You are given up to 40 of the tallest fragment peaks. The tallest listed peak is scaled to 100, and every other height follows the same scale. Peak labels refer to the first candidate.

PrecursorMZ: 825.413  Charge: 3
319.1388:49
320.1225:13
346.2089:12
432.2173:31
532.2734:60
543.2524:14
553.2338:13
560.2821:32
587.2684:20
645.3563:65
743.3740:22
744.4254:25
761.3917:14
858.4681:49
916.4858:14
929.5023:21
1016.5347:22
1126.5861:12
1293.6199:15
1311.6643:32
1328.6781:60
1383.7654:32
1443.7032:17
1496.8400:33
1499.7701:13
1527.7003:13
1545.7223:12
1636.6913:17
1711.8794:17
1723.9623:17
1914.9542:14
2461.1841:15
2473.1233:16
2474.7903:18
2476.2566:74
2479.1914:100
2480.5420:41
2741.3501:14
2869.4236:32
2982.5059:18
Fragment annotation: y3 +AQK 346.2089 | y5 +GE 532.2734 | y6 +L 645.3563 | y7 +V 744.4254 | y8 +N 858.4681 | y9 +A 929.5023 | y10 +S 1016.5347 | y13 +PSQ 1328.6781 | y14 +D 1443.7032 | y18 1914.9542 | b3 +NGF 319.1388 | b4 +I 432.2173 | b5 +Q 560.2821 | b8 +SLK[+27.9949] 916.4858 | b14 1545.7223 | y11-H2O 1126.5861 | y13-NH3 1311.6643 | b5-NH3 543.2524 | b7-NH3 743.3740 | b14-H2O 1527.7003
Putative IDs:
1. NGFIQSLK[+27.9949]DDPSQSANVLGEAQK - probable, 90%
Modifications: formylation on K8
Matched intensity: 52%
Source protein: Immunoglobulin G-binding protein A (spa, P38507)
Position in protein: 62-84
Organism: Staphylococcus aureus
Observed mass: 2473.217 Da

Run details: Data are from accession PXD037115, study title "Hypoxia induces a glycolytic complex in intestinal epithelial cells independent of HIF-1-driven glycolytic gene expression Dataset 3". The sample originates from Homo sapiens. The study asks how hypoxia promotes glycolysis beyond HIF-1-driven transcription of glycolytic enzymes. Rate-limiting glycolytic enzymes were immunoprecipitated from Caco-2 intestinal epithelial cells kept in normoxia or hypoxia (1% O2), and their interactomes were analysed by mass spectrometry. Experimental condition: strain: Caco-2; material: cells. Enzyme: trypsin. The measurements were made on Q Exactive. Fragments with a clear isotope pattern were recalculated as singly charged ions.